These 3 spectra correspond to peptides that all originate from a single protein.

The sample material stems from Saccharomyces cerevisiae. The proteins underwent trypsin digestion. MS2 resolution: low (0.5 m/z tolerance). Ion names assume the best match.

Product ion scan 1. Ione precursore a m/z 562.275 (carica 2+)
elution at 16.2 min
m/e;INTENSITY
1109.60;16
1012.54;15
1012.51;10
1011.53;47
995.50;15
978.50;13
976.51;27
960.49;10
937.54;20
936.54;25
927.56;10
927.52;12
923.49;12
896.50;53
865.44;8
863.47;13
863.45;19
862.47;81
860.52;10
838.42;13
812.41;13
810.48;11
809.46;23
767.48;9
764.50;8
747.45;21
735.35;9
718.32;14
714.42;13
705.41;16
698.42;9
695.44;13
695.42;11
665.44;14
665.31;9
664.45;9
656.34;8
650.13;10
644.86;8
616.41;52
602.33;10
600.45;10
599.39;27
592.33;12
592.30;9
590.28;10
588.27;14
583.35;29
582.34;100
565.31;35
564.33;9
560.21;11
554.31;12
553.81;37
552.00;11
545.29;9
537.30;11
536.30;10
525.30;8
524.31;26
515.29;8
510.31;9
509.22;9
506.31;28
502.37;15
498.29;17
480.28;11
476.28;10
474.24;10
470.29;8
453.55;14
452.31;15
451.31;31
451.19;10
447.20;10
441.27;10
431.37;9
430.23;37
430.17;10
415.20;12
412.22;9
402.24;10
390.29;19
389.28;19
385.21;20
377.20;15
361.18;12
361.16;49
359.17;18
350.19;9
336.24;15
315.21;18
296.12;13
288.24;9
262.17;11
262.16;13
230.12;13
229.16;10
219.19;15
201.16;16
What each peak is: 262.16 = b2, 359.17 = b3-H2O, 377.20 = b3, 389.28 = y3, 502.37 = y4, 599.39 = y5-NH3, 600.45 = y5-NH3 isotope, 616.41 = y5, 718.32 = b6-NH3, 735.35 = b6, 747.45 = y6, 862.47 = y7, 863.45 = y7 isotope, 960.49 = b8-NH3, 976.51 = y8
Possible peptides:
1. FNDMNILEK (confident, 99%)

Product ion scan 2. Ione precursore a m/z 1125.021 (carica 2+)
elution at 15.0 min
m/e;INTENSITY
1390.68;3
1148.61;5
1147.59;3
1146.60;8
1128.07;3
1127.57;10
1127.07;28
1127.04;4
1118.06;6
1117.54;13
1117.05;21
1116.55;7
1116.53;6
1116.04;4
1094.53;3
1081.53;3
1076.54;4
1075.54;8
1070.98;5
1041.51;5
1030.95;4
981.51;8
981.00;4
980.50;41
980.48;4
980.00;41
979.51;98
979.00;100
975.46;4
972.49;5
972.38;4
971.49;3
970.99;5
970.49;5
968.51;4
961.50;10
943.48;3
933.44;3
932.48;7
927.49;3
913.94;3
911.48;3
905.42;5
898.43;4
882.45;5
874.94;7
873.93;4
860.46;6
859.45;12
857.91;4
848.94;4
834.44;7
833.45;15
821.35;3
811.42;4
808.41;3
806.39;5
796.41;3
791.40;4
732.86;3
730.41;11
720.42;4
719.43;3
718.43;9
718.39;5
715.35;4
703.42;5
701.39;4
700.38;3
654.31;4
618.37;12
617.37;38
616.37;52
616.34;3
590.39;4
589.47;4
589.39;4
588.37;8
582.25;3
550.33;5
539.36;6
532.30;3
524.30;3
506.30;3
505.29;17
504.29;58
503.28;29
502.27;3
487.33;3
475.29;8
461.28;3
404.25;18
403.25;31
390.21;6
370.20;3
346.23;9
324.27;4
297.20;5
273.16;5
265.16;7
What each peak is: 265.16 = a2, 346.23 = y3, 390.21 = b3, 403.25 = y4, 475.29 = a4, 487.33 = y5-NH3, 503.28 = b4, 504.29 = y5, 505.29 = y5 isotope, 588.37 = a5, 616.37 = b5, 617.37 = y6, 618.37 = y6 isotope, 700.38 = y7-H2O, 701.39 = y7-NH3, 718.43 = y7, 719.43 = y7 isotope, 730.41 = b6, 833.45 = y8, 834.44 = y8 isotope, 859.45 = b7, 860.46 = b7 isotope, 943.48 = y9-H2O, 961.50 = y9, 970.49 = b8-H2O, 979.00 = y18^2, 1146.60 = y11, 1147.59 = y11 isotope, 1390.68 = y13
Possible peptides:
1. YEPLINEEDANQDTITGGNR (confident, 99%)

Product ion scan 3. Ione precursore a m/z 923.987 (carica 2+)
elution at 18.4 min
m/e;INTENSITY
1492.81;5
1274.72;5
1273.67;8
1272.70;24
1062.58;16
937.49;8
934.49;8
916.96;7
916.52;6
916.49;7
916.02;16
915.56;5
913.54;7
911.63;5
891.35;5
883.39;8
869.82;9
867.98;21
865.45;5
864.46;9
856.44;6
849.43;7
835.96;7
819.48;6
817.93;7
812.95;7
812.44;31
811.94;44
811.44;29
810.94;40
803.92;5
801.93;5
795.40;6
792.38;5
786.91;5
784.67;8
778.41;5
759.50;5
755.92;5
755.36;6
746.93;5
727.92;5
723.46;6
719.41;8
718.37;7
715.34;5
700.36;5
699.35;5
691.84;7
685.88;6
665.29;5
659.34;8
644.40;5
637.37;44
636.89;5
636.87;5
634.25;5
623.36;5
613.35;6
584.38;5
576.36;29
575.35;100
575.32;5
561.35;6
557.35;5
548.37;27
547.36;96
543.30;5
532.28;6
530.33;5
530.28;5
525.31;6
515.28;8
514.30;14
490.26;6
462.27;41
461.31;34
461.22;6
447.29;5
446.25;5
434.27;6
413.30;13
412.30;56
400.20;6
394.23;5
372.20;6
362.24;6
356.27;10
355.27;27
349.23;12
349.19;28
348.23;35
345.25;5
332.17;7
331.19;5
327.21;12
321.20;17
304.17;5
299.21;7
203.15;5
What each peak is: 327.21 = a3, 331.19 = y3-NH3, 348.23 = y3, 355.27 = b3, 394.23 = b4-H2O, 412.30 = b4, 413.30 = b4 isotope, 461.31 = y4, 547.36 = a5, 575.35 = b5, 576.36 = b5 isotope, 636.89 = y11^2, 644.40 = a6, 718.37 = y12^2, 746.93 = y13^2, 810.94 = y14^2, 819.48 = y7, 913.54 = b8, 916.49 = y8-H2O, 934.49 = y8, 1062.58 = y9, 1272.70 = y11, 1273.67 = b11, 1274.72 = b11 isotope, 1492.81 = y13
Possible peptides:
1. IIQGYPIQDNMIINSK (confident, 99%)

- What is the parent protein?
  Beige protein homolog 1 (BPH1, P25356).